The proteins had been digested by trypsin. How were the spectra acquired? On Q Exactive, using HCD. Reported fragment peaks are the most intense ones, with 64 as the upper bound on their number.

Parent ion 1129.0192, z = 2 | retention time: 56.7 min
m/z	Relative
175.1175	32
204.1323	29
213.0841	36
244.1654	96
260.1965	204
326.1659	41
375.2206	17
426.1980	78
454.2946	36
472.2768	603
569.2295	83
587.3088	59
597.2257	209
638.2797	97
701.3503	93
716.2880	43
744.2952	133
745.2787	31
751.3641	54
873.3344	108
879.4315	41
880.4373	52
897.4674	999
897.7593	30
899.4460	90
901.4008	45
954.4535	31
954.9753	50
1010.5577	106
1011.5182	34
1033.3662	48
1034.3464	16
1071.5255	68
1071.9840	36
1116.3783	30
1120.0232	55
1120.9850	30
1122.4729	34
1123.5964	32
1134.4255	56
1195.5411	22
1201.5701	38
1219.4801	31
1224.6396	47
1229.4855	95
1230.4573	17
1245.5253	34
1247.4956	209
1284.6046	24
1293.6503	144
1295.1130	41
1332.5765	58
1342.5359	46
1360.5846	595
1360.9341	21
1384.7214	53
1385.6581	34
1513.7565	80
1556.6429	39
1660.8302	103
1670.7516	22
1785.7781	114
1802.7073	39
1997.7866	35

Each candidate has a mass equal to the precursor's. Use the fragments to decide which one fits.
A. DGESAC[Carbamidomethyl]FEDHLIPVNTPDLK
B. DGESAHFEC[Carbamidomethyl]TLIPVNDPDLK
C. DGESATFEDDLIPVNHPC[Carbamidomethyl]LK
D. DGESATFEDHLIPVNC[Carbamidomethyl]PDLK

Candidate B. A count of matched b and y ions gives 6 for A, 21 for B, 3 for C and 6 for D.

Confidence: 90%
Interpreted peaks: y8 (897.47), y4 (472.28), b12 (1360.58), b6 (597.23), b11 (1247.50), y2 (260.20), b7 (744.30), b16 (1785.78), b8 (873.33), y9 (1010.56), y14 (1660.83), internal-PVNDPD (638.28), b11-18 (1229.49), y6 (701.35), y15^2 (899.45), a6 (569.23), y13 (1513.76), internal-PVND (426.20), y19^2 (1071.53), y5 (587.31), b10 (1134.43), prec-18^2 (1120.02), y12 (1384.72), y8-17 (880.44), b9 (1033.37), b15 (1670.75), y3 (375.22)